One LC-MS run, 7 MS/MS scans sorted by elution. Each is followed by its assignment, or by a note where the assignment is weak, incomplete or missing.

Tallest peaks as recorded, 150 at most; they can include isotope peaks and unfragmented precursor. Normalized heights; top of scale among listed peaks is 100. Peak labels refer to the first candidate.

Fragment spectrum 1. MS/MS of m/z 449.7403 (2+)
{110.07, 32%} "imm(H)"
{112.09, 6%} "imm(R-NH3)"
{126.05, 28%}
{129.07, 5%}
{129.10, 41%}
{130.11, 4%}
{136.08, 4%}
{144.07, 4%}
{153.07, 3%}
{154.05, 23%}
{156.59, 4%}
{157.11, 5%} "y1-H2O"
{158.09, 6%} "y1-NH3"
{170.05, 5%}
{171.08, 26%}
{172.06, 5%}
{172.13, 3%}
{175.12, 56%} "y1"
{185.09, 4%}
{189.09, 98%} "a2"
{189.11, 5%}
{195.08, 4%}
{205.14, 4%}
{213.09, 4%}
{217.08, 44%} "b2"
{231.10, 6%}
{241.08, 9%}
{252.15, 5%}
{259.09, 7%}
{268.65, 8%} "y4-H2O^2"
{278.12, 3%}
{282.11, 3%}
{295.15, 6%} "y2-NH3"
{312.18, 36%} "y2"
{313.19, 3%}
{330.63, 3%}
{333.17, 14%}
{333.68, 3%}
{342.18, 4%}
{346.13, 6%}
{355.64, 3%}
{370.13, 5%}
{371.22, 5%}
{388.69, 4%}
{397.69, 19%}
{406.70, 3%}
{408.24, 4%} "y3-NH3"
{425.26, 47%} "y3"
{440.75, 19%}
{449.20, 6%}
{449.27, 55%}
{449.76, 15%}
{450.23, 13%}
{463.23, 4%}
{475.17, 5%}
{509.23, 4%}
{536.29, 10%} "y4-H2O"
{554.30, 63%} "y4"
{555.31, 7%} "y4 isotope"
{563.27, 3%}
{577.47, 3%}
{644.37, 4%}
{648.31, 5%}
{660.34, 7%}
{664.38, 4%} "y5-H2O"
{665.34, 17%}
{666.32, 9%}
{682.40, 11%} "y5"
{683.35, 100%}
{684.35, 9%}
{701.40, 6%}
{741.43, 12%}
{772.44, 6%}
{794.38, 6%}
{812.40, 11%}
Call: SEKELHR, 0.98
Explained intensity: 43%
Source protein: Plasma serine protease inhibitor (SERPINA5, P05154)
Location: 103-109
Neutral mass: 897.466 Da

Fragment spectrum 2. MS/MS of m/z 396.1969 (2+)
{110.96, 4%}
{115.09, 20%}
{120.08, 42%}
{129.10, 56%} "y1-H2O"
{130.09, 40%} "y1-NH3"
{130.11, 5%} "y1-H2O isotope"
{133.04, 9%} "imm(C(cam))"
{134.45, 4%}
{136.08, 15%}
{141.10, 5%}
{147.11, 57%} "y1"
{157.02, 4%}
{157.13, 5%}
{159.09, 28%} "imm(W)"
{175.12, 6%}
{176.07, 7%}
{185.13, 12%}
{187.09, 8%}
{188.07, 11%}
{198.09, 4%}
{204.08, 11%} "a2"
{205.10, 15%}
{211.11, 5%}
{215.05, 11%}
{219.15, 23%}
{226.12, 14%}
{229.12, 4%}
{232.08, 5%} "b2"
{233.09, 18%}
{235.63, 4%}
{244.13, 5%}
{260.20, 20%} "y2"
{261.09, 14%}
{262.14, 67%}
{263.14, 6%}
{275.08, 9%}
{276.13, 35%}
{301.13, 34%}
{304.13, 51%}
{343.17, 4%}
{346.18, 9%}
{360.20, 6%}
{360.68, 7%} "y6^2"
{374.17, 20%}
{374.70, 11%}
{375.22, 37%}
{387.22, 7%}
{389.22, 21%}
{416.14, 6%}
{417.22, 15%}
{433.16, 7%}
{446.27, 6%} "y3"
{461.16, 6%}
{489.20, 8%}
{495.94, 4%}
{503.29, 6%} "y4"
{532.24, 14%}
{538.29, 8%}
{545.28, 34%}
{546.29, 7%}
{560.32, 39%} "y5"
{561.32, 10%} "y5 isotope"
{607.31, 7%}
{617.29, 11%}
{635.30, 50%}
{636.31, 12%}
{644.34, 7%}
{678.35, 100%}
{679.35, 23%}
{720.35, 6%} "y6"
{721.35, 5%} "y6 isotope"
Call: AC[+57.0215]GGWLK, 0.99
Explained intensity: 26%
Neutral mass: 790.379 Da

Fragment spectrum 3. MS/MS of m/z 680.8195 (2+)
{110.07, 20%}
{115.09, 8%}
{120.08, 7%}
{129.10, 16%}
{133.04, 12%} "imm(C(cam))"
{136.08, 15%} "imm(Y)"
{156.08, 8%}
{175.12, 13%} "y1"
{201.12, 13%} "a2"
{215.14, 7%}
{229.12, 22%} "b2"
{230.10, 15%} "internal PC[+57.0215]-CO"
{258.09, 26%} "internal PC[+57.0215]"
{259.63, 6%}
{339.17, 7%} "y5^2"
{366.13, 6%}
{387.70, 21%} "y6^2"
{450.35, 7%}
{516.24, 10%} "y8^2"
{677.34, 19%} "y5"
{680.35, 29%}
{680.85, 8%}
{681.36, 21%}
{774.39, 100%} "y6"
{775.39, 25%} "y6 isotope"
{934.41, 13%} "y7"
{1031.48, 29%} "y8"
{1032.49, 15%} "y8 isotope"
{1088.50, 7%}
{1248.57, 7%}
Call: IDTPC[+57.0215]PPNYQR, 0.99
Explained intensity: 69%
Source protein: Hemicentin-1 (HMCN1, Q96RW7)
Location: 5499-5509
Neutral mass: 1359.624 Da

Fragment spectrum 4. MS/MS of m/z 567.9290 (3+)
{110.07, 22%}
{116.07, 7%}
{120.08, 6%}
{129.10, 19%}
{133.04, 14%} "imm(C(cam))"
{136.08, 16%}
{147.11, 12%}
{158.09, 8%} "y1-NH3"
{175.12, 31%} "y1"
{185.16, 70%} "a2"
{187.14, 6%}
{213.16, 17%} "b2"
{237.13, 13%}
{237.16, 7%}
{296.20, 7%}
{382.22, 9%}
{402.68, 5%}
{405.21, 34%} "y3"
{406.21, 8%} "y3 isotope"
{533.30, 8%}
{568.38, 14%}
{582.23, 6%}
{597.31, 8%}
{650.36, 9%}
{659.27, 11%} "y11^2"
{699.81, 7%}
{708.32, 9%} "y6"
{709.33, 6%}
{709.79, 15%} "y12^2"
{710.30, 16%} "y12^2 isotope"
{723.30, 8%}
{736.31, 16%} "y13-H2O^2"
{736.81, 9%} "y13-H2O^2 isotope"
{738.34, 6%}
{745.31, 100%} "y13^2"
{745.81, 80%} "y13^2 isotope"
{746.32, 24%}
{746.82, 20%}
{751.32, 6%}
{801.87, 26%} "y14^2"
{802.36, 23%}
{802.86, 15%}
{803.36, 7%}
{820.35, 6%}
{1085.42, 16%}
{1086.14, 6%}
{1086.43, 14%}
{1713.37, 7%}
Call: VLATLC[+57.0215]GQESTDTER plus a sodium ion in place of a proton (+21.982 Da), site not determined, 0.90
Source protein: Mannan-binding lectin serine protease 2 (MASP2, O00187)
Location: 85-99
Neutral mass: 1700.765 Da

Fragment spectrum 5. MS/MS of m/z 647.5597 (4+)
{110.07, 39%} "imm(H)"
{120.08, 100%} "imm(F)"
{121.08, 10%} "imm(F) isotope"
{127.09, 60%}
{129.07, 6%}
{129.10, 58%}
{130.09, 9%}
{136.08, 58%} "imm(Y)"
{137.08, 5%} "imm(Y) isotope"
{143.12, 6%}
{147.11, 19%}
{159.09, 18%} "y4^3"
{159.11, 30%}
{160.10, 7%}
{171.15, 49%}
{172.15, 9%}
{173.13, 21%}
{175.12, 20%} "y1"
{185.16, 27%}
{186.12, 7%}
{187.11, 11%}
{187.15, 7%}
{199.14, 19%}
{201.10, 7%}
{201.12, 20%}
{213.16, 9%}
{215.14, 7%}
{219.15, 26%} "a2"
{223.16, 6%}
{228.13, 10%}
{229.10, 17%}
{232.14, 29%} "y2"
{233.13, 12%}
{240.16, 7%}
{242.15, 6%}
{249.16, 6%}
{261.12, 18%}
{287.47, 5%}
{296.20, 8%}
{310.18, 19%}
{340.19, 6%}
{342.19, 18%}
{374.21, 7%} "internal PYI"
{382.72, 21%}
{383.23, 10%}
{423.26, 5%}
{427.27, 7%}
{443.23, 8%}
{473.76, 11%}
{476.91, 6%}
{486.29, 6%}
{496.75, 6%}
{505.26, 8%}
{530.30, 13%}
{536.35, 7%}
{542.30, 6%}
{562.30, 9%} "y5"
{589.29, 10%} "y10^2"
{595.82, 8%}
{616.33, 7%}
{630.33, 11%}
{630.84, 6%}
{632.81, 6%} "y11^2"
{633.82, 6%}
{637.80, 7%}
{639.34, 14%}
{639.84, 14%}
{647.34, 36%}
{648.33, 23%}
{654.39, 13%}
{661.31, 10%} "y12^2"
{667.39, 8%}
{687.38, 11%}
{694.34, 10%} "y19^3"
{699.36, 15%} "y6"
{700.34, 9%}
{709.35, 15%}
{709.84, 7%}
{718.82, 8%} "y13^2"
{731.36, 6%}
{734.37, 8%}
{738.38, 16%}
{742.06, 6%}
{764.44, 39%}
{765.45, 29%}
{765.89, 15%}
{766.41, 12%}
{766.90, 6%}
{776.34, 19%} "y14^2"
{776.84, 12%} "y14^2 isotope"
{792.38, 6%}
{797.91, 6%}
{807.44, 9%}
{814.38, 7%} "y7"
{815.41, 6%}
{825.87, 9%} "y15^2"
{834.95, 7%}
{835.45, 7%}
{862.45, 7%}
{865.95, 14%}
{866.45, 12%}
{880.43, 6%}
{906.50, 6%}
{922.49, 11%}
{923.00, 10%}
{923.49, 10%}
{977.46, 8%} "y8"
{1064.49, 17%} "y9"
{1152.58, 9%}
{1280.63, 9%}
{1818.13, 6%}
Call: VFPYISVMVN[+0.9840]N[+0.9840]GSLSYDHSKDGR, 0.99
Explained intensity: 29%
Source protein: Vesicular integral-membrane protein VIP36 (LMAN2, Q12907)
Location: 173-195
Neutral mass: 2586.210 Da

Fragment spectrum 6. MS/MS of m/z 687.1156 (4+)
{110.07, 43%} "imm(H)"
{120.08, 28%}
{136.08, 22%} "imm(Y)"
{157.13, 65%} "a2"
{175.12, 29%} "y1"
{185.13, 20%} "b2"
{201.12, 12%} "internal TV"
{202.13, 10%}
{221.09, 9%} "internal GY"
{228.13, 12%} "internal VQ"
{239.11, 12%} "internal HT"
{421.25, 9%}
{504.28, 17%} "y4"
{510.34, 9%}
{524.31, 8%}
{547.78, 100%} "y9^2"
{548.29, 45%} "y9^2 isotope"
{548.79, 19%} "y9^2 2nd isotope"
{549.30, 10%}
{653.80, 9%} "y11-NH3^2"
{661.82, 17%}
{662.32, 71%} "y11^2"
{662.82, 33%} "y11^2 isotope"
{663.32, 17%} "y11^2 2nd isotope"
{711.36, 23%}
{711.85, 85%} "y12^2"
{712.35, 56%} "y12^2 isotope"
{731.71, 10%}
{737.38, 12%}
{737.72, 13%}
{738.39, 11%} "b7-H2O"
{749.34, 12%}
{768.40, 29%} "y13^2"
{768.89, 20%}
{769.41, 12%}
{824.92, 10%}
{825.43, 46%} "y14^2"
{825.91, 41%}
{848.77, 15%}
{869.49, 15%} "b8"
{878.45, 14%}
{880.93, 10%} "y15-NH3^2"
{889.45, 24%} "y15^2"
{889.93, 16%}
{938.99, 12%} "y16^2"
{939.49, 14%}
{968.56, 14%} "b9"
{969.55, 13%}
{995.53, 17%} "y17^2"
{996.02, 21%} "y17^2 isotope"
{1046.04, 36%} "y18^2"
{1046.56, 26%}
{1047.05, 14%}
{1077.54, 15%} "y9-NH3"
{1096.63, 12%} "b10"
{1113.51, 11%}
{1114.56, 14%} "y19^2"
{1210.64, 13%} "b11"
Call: LAGYLHTLVQNLVNN[+0.9840]GYVRDETVR, 0.95
Explained intensity: 72%
Source protein: Phosphatidylcholine-sterol acyltransferase (LCAT, P04180)
Location: 141-164
Neutral mass: 2744.433 Da

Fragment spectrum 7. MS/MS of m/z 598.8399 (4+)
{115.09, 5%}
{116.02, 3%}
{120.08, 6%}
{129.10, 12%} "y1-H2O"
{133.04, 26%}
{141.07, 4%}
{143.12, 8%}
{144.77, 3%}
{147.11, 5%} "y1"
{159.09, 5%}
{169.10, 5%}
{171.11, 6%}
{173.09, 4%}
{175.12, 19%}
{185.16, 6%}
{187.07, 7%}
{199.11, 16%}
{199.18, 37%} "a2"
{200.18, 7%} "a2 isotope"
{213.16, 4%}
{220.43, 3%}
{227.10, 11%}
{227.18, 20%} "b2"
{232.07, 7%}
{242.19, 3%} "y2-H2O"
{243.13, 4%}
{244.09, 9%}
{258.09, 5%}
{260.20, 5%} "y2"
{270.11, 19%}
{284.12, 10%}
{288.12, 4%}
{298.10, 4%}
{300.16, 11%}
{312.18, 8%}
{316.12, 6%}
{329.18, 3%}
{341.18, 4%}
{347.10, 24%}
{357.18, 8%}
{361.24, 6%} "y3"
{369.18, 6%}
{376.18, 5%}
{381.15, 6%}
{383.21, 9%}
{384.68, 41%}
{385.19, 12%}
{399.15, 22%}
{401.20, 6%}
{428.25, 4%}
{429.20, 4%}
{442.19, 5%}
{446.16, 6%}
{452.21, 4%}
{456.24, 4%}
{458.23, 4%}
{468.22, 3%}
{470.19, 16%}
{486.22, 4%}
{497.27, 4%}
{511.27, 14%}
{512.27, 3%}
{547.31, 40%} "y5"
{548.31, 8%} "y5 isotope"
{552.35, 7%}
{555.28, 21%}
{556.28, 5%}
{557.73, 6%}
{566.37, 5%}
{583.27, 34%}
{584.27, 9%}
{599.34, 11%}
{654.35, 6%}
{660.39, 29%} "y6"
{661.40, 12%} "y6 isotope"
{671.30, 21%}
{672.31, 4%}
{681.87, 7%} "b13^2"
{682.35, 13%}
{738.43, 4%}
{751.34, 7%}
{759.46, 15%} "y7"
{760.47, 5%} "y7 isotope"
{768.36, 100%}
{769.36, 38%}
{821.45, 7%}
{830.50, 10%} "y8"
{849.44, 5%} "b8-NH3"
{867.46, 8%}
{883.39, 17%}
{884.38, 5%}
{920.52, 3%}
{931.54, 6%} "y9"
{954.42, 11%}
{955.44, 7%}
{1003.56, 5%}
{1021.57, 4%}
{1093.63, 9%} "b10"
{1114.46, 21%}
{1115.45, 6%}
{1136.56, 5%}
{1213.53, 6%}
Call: IIEGEPNLKVPGN[+0.9840]VTAVLGETLK, 0.75; else IIEGEPN[+0.9840]LKVPGNVTAVLGETLK, 0.10
Source protein: Polymeric immunoglobulin receptor (PIGR, P01833)
Location: 457-479
Neutral mass: 2391.330 Da

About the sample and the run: The sample originates from Homo sapiens. Conditions of this sample: material: urine; method: Orbitrap Exploris 480, FAIMS 3 compensation voltages, 180 min gradient. The sample was digested using trypsin. For these spectra the fragmentation method was HCD.